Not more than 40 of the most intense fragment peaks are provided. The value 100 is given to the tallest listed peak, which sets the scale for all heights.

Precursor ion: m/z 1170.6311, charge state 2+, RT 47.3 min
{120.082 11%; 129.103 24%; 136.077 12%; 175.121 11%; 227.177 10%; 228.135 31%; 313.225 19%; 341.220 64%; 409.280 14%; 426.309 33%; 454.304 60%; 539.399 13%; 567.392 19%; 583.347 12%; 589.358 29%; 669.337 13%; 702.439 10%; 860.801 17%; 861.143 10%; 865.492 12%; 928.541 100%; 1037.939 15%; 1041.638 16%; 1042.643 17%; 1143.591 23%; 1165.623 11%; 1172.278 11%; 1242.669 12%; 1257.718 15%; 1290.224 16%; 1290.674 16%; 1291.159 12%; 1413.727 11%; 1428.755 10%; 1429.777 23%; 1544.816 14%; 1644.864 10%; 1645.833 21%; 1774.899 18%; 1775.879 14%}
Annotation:
- 589.36: y5
- 702.44: y6
- 928.54: y8
- 1041.64: y9
- 1428.76: y13
- 1644.86: y15
- 228.14: b3
- 341.22: b4
- 454.30: b5
- 567.39: b6
- 129.10: y1-18
- 313.23: a4
- 426.31: a5
- 227.18: internal IL
- 1042.64: y9 isotope
Match: GGILLIETDGDSQIPEISELIK, probable, 90%
Modifications: none
Formula: C103H174N24O37
Theoretical neutral mass: 2339.2472 Da
Mass error: +0.2 ppm
Explained intensity: 56%
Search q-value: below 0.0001
From protein: UPF0033 domain-containing protein (MMP1634, Q6LWS2)
Residues: 41-62
Protein's organism: Methanococcus maripaludis
Observed mass: 2339.248 Da
Residues whose order the peaks leave open: G1-I3, T8-D9, G10-Q13, P15-E16, S18-K22

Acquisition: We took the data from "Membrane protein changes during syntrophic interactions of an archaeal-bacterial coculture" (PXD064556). Organisms in this study: Nitratidesulfovibrio vulgaris str. Hildenborough and Methanococcus maripaludis S2. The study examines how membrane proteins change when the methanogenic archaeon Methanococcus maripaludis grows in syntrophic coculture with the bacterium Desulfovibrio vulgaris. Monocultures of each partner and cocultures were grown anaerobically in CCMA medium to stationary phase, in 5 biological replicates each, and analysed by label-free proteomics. Conditions of this sample: material: whole cells; medium: CCMA medium, anaerobic, 37 °C; time: stationary phase. Digestion of the proteins employed trypsin. Peptides were fragmented with HCD and the spectra were recorded on Orbitrap Exploris 480.